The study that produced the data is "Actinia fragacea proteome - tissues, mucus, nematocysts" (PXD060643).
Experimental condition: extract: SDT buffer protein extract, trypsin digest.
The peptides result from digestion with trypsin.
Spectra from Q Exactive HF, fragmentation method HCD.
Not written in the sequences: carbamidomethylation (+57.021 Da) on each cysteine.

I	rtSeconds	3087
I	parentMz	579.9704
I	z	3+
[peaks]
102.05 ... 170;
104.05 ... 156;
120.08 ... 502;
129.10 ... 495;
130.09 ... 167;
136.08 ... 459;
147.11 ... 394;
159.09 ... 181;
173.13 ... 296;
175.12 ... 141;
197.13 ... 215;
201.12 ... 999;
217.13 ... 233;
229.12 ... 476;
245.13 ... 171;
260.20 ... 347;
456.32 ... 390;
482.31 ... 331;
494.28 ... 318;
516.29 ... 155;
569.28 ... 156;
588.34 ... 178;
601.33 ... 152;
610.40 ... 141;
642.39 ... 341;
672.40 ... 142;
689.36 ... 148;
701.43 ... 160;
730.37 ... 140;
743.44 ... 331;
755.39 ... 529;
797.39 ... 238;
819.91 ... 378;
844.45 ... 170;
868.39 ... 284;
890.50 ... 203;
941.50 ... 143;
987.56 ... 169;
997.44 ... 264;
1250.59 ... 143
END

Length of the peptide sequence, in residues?
It has 15 residues.

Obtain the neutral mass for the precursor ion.
1736.889 Da = 3 × (m/z − 1.00728).

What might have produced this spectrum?
VEMRPPSPSDWPVIK, almost certain

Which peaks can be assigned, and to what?
102.05 -> imm E; 104.05 -> imm M; 129.10 -> y1-H2O+; 130.09 -> y1-NH3+; 147.11 -> y1+; 159.09 -> imm W; 197.13 -> internal-PV; 201.12 -> a2+; 229.12 -> b2+; 260.20 -> y2+; 456.32 -> y4+; 642.39 -> y5+; 755.39 -> y13++; 797.39 -> b7+; 819.91 -> y14++; 844.45 -> y7+; 941.50 -> y8+

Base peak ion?
At m/z 201.12: a2+, corresponding to the first 2 residues (VE), charge 1+, minus CO.

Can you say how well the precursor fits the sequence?
The m/z calculates to 579.9713, so the error is -1.5 ppm.

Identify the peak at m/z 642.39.
The ion y5+ accounts for m/z 642.39: the last 5 residues (WPVIK), charge 1+.

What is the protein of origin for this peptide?
ATP synthase subunit g, mitochondrial-like (LOC116297156, A0A6P8I0D5, Actinia tenebrosa), residues 47 to 61.